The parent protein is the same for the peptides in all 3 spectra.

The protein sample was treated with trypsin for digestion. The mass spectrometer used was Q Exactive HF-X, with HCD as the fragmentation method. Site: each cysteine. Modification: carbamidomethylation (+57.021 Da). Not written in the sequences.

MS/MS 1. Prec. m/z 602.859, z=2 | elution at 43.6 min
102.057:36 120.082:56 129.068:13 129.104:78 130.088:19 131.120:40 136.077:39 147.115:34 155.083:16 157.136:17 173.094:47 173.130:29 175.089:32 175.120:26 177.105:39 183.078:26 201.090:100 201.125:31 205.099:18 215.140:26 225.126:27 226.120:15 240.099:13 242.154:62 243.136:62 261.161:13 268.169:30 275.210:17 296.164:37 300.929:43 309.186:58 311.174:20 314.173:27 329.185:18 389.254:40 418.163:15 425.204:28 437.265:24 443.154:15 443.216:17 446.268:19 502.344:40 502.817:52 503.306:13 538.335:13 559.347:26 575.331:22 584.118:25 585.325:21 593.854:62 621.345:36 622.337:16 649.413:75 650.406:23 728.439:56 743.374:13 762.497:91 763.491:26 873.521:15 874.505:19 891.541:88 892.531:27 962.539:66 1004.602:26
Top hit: EAIELFINKK
Est. probability: 99%
Annotation: 102.057 -> a1, 120.082 -> immonium F, 129.104 -> y1-H2O, 130.088 -> y1-NH3, 147.115 -> y1, 173.094 -> a2, 183.078 -> b2-H2O, 201.090 -> b2, 215.140 -> internal-IE-CO, 225.126 -> internal-IE-H2O, 243.136 -> internal-IE, 261.161 -> internal-LF, 275.210 -> y2, 296.164 -> b3-H2O, 314.173 -> b3, 389.254 -> y3, 425.204 -> b4-H2O, 437.265 -> y7-H2O^2+, 443.216 -> b4, 446.268 -> y7^2+, 502.344 -> y4, 502.817 -> y8^2+, 503.306 -> internal-FINK, 538.335 -> y9^2+, 593.854 -> p-H2O^2+, 649.413 -> y5, 762.497 -> y6, 873.521 -> y7-H2O, 874.505 -> y7-NH3, 891.541 -> y7

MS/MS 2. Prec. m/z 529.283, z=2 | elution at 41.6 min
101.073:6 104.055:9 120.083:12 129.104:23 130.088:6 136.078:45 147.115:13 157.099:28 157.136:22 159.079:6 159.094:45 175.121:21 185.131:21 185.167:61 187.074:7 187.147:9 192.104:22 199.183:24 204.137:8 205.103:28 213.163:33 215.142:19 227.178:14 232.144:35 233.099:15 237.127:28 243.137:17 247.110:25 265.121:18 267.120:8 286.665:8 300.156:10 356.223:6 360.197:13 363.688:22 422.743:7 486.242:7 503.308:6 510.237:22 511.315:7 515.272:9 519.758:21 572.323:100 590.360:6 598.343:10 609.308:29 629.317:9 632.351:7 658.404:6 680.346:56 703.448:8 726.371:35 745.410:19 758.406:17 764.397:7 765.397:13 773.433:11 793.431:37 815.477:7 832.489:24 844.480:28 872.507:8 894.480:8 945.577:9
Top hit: ADIWPATQR
Est. probability: 95%
Annotation: 101.073 -> immonium Q, 159.079 -> a2, 159.094 -> immonium W, 175.121 -> y1, 187.074 -> b2, 286.665 -> y5^2+, 300.156 -> b3, 486.242 -> b4, 572.323 -> y5, 758.406 -> y6
Apparently also in the isolation window: ILEISDLKK [z=2] - 147.115 -> y1, 227.178 -> b2, 356.223 -> b3, 590.360 -> y5, 703.448 -> y6, 832.489 -> y7, 945.577 -> y8

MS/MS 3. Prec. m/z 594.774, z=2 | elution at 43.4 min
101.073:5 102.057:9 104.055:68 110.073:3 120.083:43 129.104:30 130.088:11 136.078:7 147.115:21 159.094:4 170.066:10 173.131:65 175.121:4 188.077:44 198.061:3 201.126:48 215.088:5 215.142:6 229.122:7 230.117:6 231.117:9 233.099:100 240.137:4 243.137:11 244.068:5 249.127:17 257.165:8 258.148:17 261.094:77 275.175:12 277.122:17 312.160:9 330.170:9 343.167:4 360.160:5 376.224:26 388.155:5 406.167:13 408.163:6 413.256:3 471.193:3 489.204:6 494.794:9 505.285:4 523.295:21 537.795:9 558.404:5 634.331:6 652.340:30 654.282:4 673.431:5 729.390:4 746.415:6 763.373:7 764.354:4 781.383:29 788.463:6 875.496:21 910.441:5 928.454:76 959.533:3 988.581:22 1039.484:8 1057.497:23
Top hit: MEFEEFTQK
Est. probability: 99%
Annotation: 101.073 -> immonium Q, 102.057 -> immonium E, 104.055 -> immonium M, 120.083 -> immonium F, 129.104 -> y1-H2O, 130.088 -> y1-NH3, 147.115 -> y1, 230.117 -> internal-TQ, 231.117 -> internal-FT-H2O, 233.099 -> a2, 249.127 -> internal-FT, 257.165 -> y2-H2O, 258.148 -> y2-NH3, 261.094 -> b2, 275.175 -> y2, 277.122 -> internal-EF, 376.224 -> y3, 388.155 -> internal-EFE-H2O, 406.167 -> internal-EFE, 408.163 -> b3, 505.285 -> y4-H2O, 523.295 -> y4, 634.331 -> y5-H2O, 652.340 -> y5, 763.373 -> y6-H2O, 764.354 -> y6-NH3, 781.383 -> y6, 910.441 -> y7-H2O, 928.454 -> y7, 1039.484 -> y8-H2O, 1057.497 -> y8

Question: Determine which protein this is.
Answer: MazG-like protein (CKN69_09095, A0A7Z8G3U6, Carnobacterium divergens).

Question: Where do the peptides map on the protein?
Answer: MEFEEFTQK (1-9), ADIWPATQR (53-61), EAIELFINKK (90-99).

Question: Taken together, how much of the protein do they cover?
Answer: 28 of 104 residues; coverage 27%.